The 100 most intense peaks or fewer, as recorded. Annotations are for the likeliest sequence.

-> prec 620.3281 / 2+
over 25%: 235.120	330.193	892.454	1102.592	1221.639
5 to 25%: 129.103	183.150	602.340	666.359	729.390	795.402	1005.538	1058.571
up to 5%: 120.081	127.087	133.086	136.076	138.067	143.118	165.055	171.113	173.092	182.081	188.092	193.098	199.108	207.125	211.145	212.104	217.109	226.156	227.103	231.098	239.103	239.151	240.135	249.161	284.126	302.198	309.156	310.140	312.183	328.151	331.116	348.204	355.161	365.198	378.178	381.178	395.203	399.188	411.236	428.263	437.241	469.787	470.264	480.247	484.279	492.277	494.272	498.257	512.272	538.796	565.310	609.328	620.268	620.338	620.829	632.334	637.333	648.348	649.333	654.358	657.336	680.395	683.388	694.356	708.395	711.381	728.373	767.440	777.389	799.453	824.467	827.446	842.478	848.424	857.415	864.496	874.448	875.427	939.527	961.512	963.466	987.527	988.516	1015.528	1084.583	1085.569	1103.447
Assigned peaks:
m/z 182.081: y1 +Y
m/z 239.103: y2 +G
m/z 395.203: y3 +R
m/z 494.272: y4 +V
m/z 565.310: y5 +A
m/z 666.359: y6 +T
m/z 795.402: y7 +E
m/z 892.454: y8 +P
m/z 1005.538: y9 +L
m/z 1102.592: y10 +P
m/z 235.120: b2 +HP
m/z 348.204: b3 +L
m/z 1058.571: b10
m/z 378.178: y3-17
m/z 648.348: y6-18
m/z 649.333: y6-17
m/z 777.389: y7-18
m/z 874.448: y8-18
m/z 875.427: y8-17
m/z 987.527: y9-18
m/z 988.516: y9-17
m/z 1084.583: y10-18
m/z 1085.569: y10-17
m/z 217.109: b2-18
m/z 330.193: b3-18
m/z 657.336: b6-18
m/z 728.373: b7-18
m/z 827.446: b8-18
m/z 492.277: b9-18^2+
m/z 207.125: a2
m/z 143.118: int AV-28
m/z 171.113: int AV
m/z 173.092: int TA
m/z 183.150: int PL-28
m/z 199.108: int PE-28
m/z 211.145: int PL
m/z 227.103: int PE
m/z 231.098: int ET
m/z 310.140: int PET-18
m/z 328.151: int PET
m/z 399.188: int PETA
m/z 428.263: int TAVR
m/z 437.241: int PLPE
m/z 498.257: int PETAV
m/z 609.328: int PLPETA
m/z 654.358: int PETAVR
m/z 136.076: Imm-Y
Assignment: HPLPETAVRGY
Estimated confidence: 99%
Chemical formula: C56H86N16O16; From protein: Pre-mRNA-splicing factor SYF1 (XAB2, Q9HCS7); Location: 159-169; Measured neutral mass: 1238.642 Da; Order taken from the database: none

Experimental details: Species sampled: Homo sapiens. Sample details: material: lung tumor tissue; clinical group: non-small cell lung carcinoma; extract: MHC class I immunoprecipitation (W6/32), eluted peptides. Proteolytic digestion was not part of the sample preparation. MS instrument: orbitrap.